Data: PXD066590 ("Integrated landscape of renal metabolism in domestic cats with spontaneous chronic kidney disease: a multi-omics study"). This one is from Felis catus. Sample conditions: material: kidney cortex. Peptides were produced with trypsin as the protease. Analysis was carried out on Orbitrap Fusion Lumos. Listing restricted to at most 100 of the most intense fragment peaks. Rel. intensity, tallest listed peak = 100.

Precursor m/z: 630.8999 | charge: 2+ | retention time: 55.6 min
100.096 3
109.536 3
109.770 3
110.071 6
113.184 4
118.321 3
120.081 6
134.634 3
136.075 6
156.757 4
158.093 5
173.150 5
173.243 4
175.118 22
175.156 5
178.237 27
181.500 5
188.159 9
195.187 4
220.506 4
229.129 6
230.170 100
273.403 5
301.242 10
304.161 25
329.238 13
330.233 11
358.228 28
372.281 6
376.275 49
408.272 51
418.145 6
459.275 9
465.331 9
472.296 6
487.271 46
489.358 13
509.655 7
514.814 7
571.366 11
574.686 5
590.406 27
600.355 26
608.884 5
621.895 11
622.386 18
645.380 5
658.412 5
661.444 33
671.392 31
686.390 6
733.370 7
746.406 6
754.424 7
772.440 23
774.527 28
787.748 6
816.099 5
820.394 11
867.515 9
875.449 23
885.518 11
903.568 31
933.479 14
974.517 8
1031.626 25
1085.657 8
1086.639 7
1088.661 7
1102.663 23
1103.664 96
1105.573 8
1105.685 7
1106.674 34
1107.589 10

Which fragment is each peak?
cleaved tag at 230.170, y1 at 376.275, b2 at 487.271, y4 at 661.444, b4 at 671.392, y6 at 903.568, y5 at 774.527, b1 at 358.228, y3 at 590.406, b3 at 600.355, b5 at 772.440, p-NH3^2 at 622.386, y2 at 489.358, b6 at 885.518, a1 at 330.233, p-H2O^2 at 621.895, b6-H2O at 867.515, a2 at 459.275, b5-H2O at 754.424

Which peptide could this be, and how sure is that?
(+229.16)-QELATLK(+229.16)
Reliability: 0.99
Probable co-eluting peptide: (+229.16)-VLSC(+57.02)GEVIR, charge 2, m/z 631.36; its peaks: y1 at 175.118, b5 at 746.406, y7 at 820.394, b6 at 875.449, y8 at 933.479, b7 at 974.517